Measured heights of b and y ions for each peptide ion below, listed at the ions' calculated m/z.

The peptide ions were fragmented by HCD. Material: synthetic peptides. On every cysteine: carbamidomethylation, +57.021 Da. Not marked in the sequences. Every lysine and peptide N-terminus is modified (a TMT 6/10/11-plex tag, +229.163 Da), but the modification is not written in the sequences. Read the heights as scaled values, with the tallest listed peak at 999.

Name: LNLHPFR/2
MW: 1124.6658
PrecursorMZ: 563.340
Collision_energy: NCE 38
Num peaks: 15
175.119 999 y1
322.187 50 y2
343.254 260 b1
354.224 280 b4(2+)
402.750 40 b5(2+)
419.240 460 y3
457.297 539 b2
476.284 60 b6(2+)
556.299 180 y4
570.381 859 b3
669.383 100 y5
707.440 789 b4
783.426 250 y6
804.493 50 b5
951.561 150 b6

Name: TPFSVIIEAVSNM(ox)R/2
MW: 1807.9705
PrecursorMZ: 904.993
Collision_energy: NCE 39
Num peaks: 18
175.119 130 y1
322.154 10 y2
331.218 999 b1
523.229 10 y4
575.339 70 b3
662.371 130 b4
693.335 30 y6
761.440 190 b5
822.377 30 y7
874.524 180 b6
935.461 20 y8
987.608 70 b7
1048.546 20 y9
1116.650 70 b8
1187.687 50 b9
1286.756 30 b10
1373.788 20 b11
1478.767 30 y13

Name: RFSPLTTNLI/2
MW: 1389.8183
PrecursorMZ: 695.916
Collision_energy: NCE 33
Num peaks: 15
132.102 10 y1
245.186 70 y2
386.271 20 b1
415.758 40 b5(2+)
466.282 60 b6(2+)
516.806 150 b7(2+)
573.827 999 b8(2+)
620.372 30 b3
630.369 450 b9(2+)
674.408 20 y6
830.509 40 b5
931.556 40 b6
1032.604 30 b7
1146.647 120 b8
1259.731 10 b9

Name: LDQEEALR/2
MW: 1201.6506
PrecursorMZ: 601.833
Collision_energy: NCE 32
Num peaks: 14
175.119 999 y1
288.203 70 y2
343.254 250 b1
359.240 500 y3
458.281 919 b2
488.283 380 y4
586.340 200 b3
617.325 60 y5
715.382 490 b4
745.384 779 y6
844.425 749 b5
860.411 340 y7
915.462 829 b6
1028.546 390 b7

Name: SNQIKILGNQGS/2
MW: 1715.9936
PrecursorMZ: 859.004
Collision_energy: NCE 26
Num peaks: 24
291.130 50 y3
317.202 110 b1
405.173 30 y4
431.245 90 b2
462.194 30 y5
559.304 150 b3
571.869 420 b6(2+)
575.278 130 y6
628.411 999 b7(2+)
656.921 230 b8(2+)
672.388 260 b4
688.362 60 y7
713.943 450 b9(2+)
777.972 949 b10(2+)
806.483 569 b11(2+)
1029.646 210 b5
1045.620 230 y8
1142.730 200 b6
1158.704 90 y9
1255.814 150 b7
1286.763 60 y10
1312.835 70 b8
1400.806 80 y11
1426.878 50 b9

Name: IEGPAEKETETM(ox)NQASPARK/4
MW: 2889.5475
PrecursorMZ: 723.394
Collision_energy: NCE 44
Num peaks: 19
343.254 729 b1
350.737 200 y4(2+)
376.276 999 y1
472.297 759 b2
493.801 140 y7(2+)
529.318 589 b3
550.822 130 y8(2+)
592.358 300 b7(2+)
656.879 430 b8(2+)
697.408 340 b5
700.467 170 y4
707.403 210 b9(2+)
771.924 160 b10(2+)
787.499 170 y5
822.448 140 b11(2+)
826.451 390 b6
858.536 210 y6
1100.637 130 y8
1258.147 140 b19(2+)

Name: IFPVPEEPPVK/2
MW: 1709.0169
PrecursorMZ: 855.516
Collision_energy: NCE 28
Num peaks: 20
343.254 609 b1
376.276 200 y1
490.323 999 b2
512.797 110 y7(2+)
572.397 60 y3
587.375 60 b3
610.858 30 y9(2+)
669.450 859 y4
684.392 240 y10(2+)
686.444 619 b4
798.492 80 y5
912.539 70 b6
927.535 10 y6
1024.588 480 y7
1041.582 250 b7
1123.656 20 y8
1138.635 10 b8
1220.709 340 y9
1334.756 30 b10
1367.777 130 y10

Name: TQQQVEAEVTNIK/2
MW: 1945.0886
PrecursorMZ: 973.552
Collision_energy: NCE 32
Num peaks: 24
331.218 320 b1
376.276 999 y1
459.276 400 b2
489.360 330 y2
587.335 370 b3
603.403 350 y3
704.450 500 y4
715.394 619 b4
803.519 300 y5
814.462 470 b5
932.561 210 y6
943.505 579 b6
1003.599 340 y7
1014.542 270 b7
1132.641 360 y8
1143.584 500 b8
1231.710 240 y9
1242.653 300 b9
1343.700 150 b10
1359.768 140 y10
1457.743 210 b11
1487.827 90 y11
1570.827 140 b12
1615.885 70 y12

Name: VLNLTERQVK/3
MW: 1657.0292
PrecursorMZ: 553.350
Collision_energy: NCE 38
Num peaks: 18
329.239 487 b1
376.276 999 y1
380.256 463 y4(2+)
442.323 244 b2
444.777 97 y5(2+)
475.344 536 y2
495.301 73 y6(2+)
528.324 390 b7(2+)
551.843 49 y7(2+)
556.366 682 b3
592.353 171 b8(2+)
603.403 512 y3
608.864 171 y8(2+)
641.888 97 b9(2+)
665.406 634 y9(2+)
669.450 390 b4
770.497 146 b5
899.540 195 b6

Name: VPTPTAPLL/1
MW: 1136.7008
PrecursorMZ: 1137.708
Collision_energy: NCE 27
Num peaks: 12
329.239 559 b1
342.239 160 y3
413.276 50 y4
426.291 40 b2
527.339 480 b3
611.376 370 y6
712.424 30 y7
725.440 240 b5
796.477 919 b6
809.477 999 y8
893.529 20 b7
1006.613 170 b8

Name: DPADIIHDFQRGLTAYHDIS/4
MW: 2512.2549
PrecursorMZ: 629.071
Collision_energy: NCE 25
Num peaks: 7
553.934 10 y14(3+)
628.314 30 b4
629.323 999 y16(3+)
681.688 10 b16(3+)
741.398 20 b5
765.717 50 b18(3+)
830.397 20 y14(2+)

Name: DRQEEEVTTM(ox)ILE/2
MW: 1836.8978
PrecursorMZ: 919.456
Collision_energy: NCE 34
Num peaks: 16
148.060 220 y1
261.145 329 y2
345.197 549 b1
501.298 88 b2
508.746 779 b6(2+)
558.280 527 b7(2+)
608.804 746 b8(2+)
659.328 999 b9(2+)
732.846 702 b10(2+)
758.399 165 b4
789.388 165 b11(2+)
1016.485 285 b6
1115.553 143 b7
1216.601 88 b8
1317.648 88 b9
1464.684 55 b10